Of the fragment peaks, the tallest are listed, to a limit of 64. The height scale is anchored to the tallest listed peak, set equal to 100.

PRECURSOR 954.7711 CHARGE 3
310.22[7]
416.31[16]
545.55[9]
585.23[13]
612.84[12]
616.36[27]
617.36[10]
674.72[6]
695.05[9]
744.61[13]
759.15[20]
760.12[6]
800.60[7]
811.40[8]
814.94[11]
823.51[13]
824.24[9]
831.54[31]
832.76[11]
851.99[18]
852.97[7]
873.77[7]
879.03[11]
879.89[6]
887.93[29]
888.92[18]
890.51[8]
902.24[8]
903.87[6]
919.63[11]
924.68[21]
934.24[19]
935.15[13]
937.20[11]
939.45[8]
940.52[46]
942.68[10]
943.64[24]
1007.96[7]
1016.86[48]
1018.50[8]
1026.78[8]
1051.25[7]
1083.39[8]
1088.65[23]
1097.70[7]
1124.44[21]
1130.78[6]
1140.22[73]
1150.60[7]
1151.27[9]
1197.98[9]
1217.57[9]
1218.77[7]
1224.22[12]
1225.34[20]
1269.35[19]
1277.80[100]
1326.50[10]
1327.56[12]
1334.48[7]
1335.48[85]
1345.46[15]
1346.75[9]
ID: (+57.02)-HDC(+57.02)DLLREQYEEEQESKAELQR
Match confidence: 50%
Also possible: H(+57.02)DC(+57.02)DLLREQYEEEQESKAELQR, probability 25%; HD(+57.02)C(+57.02)DLLREQYEEEQESKAELQR, probability 5%
Source protein: Myosin-2 (Myh2, G3UW82) | Location: 1345-1366
Fragment assignments (top candidate): [(310.22, "b2"), (416.31, "y3"), (585.23, "b4"), (612.84, "b9²⁺"), (616.36, "y5"), (617.36, "y5+i"), (744.61, "y6"), (759.15, "b11²⁺"), (811.40, "b6"), (823.51, "b12²⁺"), (831.54, "y7"), (851.99, "y20³⁺"), (879.03, "b13-H2O²⁺"), (887.93, "b13²⁺"), (939.45, "y15-H2O²⁺ or a7"), (1016.86, "b15²⁺"), (1026.78, "y16²⁺"), (1083.39, "y17²⁺"), (1088.65, "y9"), (1124.44, "b17²⁺"), (1130.78, "y18-H2O²⁺"), (1150.60, "b18-H2O²⁺"), (1217.57, "y10"), (1224.22, "b19²⁺"), (1334.48, "y21²⁺"), (1346.75, "y11")]

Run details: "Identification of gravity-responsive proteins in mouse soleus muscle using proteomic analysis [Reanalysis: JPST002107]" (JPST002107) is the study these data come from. The sample was taken from Mus musculus. Recorded for this sample: strain: C57BL/6J; material: soleus muscle; treatment: hindlimb unloading. Protease: trypsin. Instrument | LTQ Orbitrap Elite. Fragment tolerance: 0.5 m/z.